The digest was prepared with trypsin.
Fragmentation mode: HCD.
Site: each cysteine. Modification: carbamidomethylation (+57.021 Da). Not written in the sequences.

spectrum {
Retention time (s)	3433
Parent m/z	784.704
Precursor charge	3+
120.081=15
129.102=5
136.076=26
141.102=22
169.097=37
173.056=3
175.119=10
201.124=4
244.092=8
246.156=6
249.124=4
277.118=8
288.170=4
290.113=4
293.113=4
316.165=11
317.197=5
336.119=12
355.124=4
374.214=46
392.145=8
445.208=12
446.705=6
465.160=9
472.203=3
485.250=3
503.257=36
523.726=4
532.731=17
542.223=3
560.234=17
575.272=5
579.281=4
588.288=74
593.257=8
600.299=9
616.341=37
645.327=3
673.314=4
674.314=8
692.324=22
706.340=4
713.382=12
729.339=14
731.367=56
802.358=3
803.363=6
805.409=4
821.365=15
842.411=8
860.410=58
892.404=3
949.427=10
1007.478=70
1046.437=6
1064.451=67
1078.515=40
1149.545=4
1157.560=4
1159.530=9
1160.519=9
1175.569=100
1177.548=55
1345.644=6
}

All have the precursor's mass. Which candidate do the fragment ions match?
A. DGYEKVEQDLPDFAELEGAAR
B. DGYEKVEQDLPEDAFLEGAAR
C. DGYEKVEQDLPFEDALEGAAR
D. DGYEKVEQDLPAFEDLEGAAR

D, that is, DGYEKVEQDLPAFEDLEGAAR. Count the b and y ions that match: 19 for A, 19 for B, 19 for C and 22 for D.

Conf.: high, 99%
Peak identities:
y11+ 1175.569
y11++ 588.288
y9+ 1007.478
b9+ 1064.451
y8+ 860.410
y7+ 731.367
y4+ 374.214
y10+ 1078.515
int. PA 169.097
y6+ 616.341
y5+ 503.257
imm Y 136.076
int. PA-CO 141.102
b6+ 692.324
int. PAFED 560.234
b9++ 532.731
b7+ 821.365
imm F 120.081
int. PAFE 445.208
b3+ 336.119
int. PAF 316.165
b8+ 949.427
y1+ 175.119
b10-H2O+ 1159.530
b10-NH3+ 1160.519
b4+ 465.160
b6-H2O+ 674.314
int. FED 392.145
int. FE 277.118
int. QD 244.092
b5+ 593.257
b9-H2O+ 1046.437
y2+ 246.156
b7-H2O+ 803.363
y3+ 317.197
int. FE-CO 249.124
b12++ 673.314
y11-H2O++ 579.281
y11-H2O+ 1157.560
b9-H2O++ 523.726
int. YE 293.113
int. VEQD 472.203
b2+ 173.056
y5-H2O+ 485.250